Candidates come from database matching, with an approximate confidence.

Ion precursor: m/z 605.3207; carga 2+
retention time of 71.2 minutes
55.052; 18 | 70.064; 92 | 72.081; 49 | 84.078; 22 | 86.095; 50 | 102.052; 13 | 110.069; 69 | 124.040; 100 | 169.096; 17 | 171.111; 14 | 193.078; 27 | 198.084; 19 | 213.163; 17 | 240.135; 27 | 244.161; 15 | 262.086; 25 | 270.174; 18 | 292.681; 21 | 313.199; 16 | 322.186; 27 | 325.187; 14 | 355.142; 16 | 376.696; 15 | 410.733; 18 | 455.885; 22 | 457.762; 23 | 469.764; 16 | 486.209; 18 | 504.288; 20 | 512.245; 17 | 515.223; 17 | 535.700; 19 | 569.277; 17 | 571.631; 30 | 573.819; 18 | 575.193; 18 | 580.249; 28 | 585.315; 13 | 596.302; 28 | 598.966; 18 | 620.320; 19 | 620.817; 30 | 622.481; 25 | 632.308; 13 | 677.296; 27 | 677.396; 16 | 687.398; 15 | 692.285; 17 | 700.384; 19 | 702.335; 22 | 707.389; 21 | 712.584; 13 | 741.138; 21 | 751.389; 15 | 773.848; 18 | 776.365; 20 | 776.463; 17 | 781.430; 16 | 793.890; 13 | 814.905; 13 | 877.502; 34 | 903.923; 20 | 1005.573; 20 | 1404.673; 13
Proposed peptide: GM[Oxidation]GATVELLFR 99%
Modified residues: oxidation on M2
Formula: C53H88N14O16S
Precursor error: +3.7 ppm
Explained intensity: 17%
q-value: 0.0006
Measured neutral mass: 1208.627 Da
Stretches of unproven order: G1-M2, E7-L9, F10-R11
Annotated peaks:
72.081 V immonium
86.095 L/I immonium
262.086 b3
322.186 y2
515.223 b6-H2O
677.396 y5
776.463 y6
877.502 y7
1005.573 y9

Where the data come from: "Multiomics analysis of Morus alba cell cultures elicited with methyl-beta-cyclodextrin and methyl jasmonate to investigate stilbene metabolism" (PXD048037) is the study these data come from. The sample is from Morus alba. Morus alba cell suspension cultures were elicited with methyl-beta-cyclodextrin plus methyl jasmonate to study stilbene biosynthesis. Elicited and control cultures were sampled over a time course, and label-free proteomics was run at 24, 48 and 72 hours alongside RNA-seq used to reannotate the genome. The sample: material: suspension culture cells; extract: total protein, phenol extraction, tryptic digest. Proteins were digested with trypsin. The mass spectrometer used was 6550 iFunnel Q-TOF LC/MS, with CID as the fragmentation method.